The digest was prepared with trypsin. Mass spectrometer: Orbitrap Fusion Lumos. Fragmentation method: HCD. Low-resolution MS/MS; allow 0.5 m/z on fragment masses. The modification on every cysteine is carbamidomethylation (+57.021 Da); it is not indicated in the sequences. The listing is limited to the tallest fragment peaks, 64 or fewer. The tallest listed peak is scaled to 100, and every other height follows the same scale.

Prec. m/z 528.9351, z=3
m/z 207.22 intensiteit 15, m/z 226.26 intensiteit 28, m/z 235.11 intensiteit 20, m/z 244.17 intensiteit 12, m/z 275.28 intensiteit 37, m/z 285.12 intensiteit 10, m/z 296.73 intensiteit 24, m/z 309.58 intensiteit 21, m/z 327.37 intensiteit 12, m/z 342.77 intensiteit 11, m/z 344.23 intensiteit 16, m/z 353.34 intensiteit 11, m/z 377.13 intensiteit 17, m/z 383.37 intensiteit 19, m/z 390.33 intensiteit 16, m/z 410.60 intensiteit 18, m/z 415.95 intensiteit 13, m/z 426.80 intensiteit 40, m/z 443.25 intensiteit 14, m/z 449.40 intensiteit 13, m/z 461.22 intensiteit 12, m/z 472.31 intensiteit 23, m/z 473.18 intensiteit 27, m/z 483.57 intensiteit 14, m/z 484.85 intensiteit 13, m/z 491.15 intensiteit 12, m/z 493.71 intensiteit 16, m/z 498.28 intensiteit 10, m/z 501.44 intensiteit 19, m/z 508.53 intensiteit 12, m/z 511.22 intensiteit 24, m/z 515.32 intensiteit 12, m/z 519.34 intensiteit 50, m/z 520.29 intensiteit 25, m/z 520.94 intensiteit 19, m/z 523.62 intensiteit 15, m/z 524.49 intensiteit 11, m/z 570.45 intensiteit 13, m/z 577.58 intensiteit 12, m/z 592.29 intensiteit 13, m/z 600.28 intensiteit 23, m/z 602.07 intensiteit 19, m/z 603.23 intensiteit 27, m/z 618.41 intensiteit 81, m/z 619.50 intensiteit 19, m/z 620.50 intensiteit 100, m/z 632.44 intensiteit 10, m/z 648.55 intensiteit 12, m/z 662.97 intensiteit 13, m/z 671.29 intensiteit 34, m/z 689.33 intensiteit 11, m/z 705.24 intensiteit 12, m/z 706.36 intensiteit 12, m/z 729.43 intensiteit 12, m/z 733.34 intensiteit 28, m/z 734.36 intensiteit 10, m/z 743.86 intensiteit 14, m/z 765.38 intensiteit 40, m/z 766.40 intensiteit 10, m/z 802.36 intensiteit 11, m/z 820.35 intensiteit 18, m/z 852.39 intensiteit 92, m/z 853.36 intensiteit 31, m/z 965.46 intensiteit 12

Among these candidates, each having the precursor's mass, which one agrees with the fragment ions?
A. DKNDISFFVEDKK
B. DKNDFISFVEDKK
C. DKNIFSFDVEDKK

Choose B, DKNDFISFVEDKK. Matched b and y ions by option: 12 for A, 18 for B and 12 for C.

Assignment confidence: very strong
What each peak is:
b2 244.17
y2 275.28
y6++ 383.37
y3 390.33
y7++ 426.80
b4 473.18
y8++ 483.57
y4 519.34
a5 592.29
b5-NH3 603.23
y5 618.41
y5 M+1 619.50
y11++ 671.29
b6 733.34
b6 M+1 734.36
y6 765.38
y6 M+1 766.40
b7-H2O 802.36
b7 820.35
y7 852.39
y7 M+1 853.36
y8 965.46